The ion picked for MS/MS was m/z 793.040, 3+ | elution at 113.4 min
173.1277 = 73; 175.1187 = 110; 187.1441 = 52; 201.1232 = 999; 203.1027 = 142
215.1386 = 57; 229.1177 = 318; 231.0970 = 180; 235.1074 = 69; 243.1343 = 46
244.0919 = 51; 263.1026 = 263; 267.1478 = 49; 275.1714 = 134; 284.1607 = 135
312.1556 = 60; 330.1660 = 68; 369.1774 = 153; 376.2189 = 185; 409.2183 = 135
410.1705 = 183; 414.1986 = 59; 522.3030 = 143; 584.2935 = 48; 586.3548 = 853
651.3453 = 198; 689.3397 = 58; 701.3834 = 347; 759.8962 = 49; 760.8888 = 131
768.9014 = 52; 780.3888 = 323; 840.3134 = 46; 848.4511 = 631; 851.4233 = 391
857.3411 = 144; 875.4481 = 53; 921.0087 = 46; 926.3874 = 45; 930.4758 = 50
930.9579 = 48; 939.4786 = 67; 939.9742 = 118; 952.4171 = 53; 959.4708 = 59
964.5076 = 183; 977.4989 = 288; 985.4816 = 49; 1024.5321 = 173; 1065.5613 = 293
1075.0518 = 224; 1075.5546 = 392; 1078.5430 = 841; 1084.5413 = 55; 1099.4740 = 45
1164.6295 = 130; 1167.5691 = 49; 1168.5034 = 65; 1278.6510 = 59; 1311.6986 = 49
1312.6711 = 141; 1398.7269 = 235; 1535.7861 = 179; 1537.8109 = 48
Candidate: FDFFGNELESITEFDPLTGAK, 90%
Mods: none | Cleavages seen: 11 of 20 | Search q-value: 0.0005 | Species: Paracoccus denitrificans
Matched peaks: 201.1232: y2-NH3, 586.3548: y6, 1078.5430: y10, 848.4511: y8, 701.3834: y7, 977.4989: y9, 263.1026: b2, 376.2189: y4, 410.1705: b3, 231.0970: internal TE, 857.3411: b7, 203.1027: internal TE-CO, 275.1714: y3, 760.8888: y14 2+, 235.1074: a2, 330.1660: internal LES, 1168.5034: b10-H2O, 312.1556: internal LES-H2O, 414.1986: internal GNEL, 1278.6510: y12, 215.1386: internal IT, 952.4171: b8-H2O, 187.1441: internal IT-CO, 244.0919: internal NE, 243.1343: internal EL, 840.3134: b7-NH3, 1099.4740: b9

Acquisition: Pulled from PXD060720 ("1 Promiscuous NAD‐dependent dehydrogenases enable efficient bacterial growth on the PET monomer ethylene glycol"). The sample comes from Paracoccus denitrificans SD1. The study asks which enzymes let Paracoccus denitrificans grow on the PET monomer ethylene glycol. Label-free whole-cell proteomics compared cells grown on ethylene glycol with cells grown on glyoxylate, and also profiled laboratory-evolved strains grown on ethylene glycol. The peptides come from proteins digested with trypsin. How were the spectra acquired? On Orbitrap Exploris 480, using HCD.